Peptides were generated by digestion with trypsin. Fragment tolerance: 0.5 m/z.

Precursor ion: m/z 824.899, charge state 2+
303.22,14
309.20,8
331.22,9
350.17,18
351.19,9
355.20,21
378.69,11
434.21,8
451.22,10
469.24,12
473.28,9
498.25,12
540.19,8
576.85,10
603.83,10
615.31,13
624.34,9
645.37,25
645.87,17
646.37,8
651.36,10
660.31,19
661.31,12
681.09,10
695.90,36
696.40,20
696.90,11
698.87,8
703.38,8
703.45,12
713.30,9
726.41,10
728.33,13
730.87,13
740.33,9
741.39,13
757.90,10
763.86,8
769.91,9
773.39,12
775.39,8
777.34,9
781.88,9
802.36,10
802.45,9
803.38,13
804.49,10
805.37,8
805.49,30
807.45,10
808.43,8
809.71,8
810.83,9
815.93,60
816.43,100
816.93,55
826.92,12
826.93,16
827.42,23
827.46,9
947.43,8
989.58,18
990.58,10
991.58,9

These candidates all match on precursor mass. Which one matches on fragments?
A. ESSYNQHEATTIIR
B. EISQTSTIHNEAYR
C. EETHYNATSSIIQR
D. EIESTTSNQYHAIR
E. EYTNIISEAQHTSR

C: EETHYNATSSIIQR. Matched b and y ions by option: 4 for A, 3 for B, 9 for C, 6 for D and 1 for E.

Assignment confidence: very strong
Peak assignments: {"precursor-H2O++": 815.93, "y(12)++": 695.90, "y(11)++": 645.37, "b(7)-H2O": 827.42, "b(5)": 660.31, "y(9)": 989.58, "y(2)": 303.22, "a(4)": 469.24, "y(6)": 703.45, "y(10)++": 576.85, "y(9) iso1": 990.58}